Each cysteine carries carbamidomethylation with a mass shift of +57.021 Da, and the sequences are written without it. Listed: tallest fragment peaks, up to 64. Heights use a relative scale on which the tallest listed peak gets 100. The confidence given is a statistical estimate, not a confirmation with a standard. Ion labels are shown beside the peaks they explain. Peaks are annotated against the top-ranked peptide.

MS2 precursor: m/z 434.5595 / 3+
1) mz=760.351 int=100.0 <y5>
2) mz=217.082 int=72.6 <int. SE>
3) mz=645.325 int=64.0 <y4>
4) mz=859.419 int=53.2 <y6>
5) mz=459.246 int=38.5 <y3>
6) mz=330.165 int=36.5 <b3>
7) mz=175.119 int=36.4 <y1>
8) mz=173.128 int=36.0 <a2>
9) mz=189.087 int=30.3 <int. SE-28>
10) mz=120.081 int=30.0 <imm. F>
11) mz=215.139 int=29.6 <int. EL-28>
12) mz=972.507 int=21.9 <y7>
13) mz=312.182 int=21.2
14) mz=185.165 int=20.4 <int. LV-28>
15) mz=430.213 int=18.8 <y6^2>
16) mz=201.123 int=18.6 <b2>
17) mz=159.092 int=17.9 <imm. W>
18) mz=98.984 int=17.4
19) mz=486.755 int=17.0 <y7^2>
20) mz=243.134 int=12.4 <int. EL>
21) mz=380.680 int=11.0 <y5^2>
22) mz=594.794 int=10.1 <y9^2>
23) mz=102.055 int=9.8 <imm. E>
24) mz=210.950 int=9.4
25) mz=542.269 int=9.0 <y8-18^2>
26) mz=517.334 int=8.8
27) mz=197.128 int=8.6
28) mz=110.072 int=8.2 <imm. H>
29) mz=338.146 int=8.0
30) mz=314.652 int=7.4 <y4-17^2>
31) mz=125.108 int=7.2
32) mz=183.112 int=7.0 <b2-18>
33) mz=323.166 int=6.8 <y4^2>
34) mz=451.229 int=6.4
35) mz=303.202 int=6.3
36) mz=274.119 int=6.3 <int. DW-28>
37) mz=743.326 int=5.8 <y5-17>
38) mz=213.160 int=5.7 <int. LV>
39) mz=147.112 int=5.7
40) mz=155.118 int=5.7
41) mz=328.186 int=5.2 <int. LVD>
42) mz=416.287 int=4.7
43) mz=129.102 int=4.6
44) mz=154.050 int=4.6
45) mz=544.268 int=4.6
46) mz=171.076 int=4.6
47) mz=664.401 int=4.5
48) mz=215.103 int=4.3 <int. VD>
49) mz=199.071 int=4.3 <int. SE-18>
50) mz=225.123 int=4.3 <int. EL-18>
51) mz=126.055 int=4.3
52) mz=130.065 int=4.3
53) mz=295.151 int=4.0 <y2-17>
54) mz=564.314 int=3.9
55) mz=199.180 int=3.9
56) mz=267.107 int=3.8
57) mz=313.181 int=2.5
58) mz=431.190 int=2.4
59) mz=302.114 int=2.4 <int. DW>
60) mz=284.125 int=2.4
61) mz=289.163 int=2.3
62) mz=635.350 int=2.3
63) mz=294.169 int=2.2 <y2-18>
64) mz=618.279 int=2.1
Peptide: LSELVDWFHR
Certainty: secure
Modified residues: none
Precursor error: +0.2 ppm
Backbone bonds with an ion: 8 of 9
Order not fixed by the main ion series: F8-H9
Apparently also in the isolation window: EHALLAFTLGVK [z=3] - y1 147.112, b2 267.107, y3 303.202, b3 338.146, y4 416.287, b4 451.229, y5 517.334, b5 564.314, b6 635.350, y6 664.401

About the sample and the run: Recorded for this sample: material: salivary glands (mature females); extract: soluble protein, trypsin digest. Digestion protease: trypsin. Mass spectrometer: Q Exactive Plus.